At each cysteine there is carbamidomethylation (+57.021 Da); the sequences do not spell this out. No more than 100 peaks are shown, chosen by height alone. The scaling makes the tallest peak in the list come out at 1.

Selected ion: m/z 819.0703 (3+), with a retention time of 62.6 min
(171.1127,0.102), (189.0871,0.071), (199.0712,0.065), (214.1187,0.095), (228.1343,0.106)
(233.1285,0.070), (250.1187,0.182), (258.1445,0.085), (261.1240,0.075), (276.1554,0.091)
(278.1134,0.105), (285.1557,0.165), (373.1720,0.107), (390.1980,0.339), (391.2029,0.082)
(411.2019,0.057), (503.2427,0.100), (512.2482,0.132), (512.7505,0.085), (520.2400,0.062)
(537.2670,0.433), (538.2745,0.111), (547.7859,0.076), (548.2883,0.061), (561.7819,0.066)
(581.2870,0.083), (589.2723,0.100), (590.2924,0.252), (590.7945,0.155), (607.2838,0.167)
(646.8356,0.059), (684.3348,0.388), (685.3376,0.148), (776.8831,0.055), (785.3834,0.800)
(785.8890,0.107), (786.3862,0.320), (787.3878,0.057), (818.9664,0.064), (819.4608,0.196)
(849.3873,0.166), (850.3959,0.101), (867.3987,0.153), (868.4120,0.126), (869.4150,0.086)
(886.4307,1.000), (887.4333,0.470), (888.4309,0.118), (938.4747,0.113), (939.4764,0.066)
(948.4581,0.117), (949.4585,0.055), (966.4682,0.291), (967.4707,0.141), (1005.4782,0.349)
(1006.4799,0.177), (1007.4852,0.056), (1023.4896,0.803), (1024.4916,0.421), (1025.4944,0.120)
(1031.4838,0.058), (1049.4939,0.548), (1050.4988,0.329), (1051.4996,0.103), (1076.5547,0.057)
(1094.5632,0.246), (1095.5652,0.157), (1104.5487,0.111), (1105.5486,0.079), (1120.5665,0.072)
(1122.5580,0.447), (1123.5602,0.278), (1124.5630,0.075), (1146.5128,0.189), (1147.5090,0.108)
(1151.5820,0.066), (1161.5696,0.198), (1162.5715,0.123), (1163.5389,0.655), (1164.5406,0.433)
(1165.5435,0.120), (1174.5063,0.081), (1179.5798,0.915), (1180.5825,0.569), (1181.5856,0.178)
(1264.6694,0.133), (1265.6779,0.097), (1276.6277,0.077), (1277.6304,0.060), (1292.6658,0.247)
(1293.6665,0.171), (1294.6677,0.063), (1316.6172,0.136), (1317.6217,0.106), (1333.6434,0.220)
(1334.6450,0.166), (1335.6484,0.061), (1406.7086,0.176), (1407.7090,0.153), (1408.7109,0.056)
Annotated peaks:
276.16 y2
390.20 y3
537.27 y4
684.33 y5
785.38 y6
886.43 y7
1049.49 y8
1163.54 y9
1276.63 y10
1333.64 y11
1076.55 y18 2+
607.28 b5
867.40 b7
966.47 b8
1023.49 b9
512.25 b9 2+
1122.56 b10
561.78 b10 2+
1179.58 b11
590.29 b11 2+
1292.67 b12
646.84 b12 2+
1406.71 b13
258.14 y2-H2O
373.17 y3-NH3
520.24 y4-NH3
1031.48 y8-H2O
1146.51 y9-NH3
1316.62 y11-NH3
199.07 b2-H2O
589.27 b5-H2O
849.39 b7-H2O
948.46 b8-H2O
1005.48 b9-H2O
503.24 b9-H2O 2+
1104.55 b10-H2O
1161.57 b11-H2O
581.29 b11-H2O 2+
189.09 a2
938.47 a8
1094.56 a10
1151.58 a11
1264.67 a12
171.11 internal GL
214.12 internal GVG
228.13 internal LN
233.13 internal PY-CO
250.12 internal NY-CO
261.12 internal PY
278.11 internal NY
285.16 internal GLN
391.20 internal SFR
512.75 b9 2+ iso1
538.27 y4 iso1
590.79 b11 2+ iso1
685.34 y5 iso1
786.39 y6 iso1
787.39 y6 iso2
850.40 b7-H2O iso1
868.41 b7 iso1
869.42 b7 iso2
887.43 y7 iso1
888.43 y7 iso2
939.48 a8 iso1
949.46 b8-H2O iso1
967.47 b8 iso1
1006.48 b9-H2O iso1
1007.49 b9-H2O iso2
1024.49 b9 iso1
1025.49 b9 iso2
1050.50 y8 iso1
1051.50 y8 iso2
1095.57 a10 iso1
1105.55 b10-H2O iso1
1123.56 b10 iso1
1124.56 b10 iso2
1147.51 y9-NH3 iso1
1162.57 b11-H2O iso1
1164.54 y9 iso1
1165.54 y9 iso2
1180.58 b11 iso1
1181.59 b11 iso2
1265.68 a12 iso1
1277.63 y10 iso1
1293.67 b12 iso1
1294.67 b12 iso2
1317.62 y11-NH3 iso1
1334.65 y11 iso1
1335.65 y11 iso2
1407.71 b13 iso1
1408.71 b13 iso2
Top hit: ESSFRPYVGVGLNYTTFFNEK
Reliability: 99%
Other contenders: none found
Modified residues: none
Elemental formula: C114H163N27O34
Mass error: +1.4 ppm
Matched intensity: 96%
Species: Photorhabdus laumondii
Residues the ladder does not order: E1-S3, F4-R5, P6-Y7, E20-K21

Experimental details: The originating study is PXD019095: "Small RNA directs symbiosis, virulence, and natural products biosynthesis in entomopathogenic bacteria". The sample analysed here came from Photorhabdus laumondii. enzyme=trypsin. The measurements were made on Q Exactive.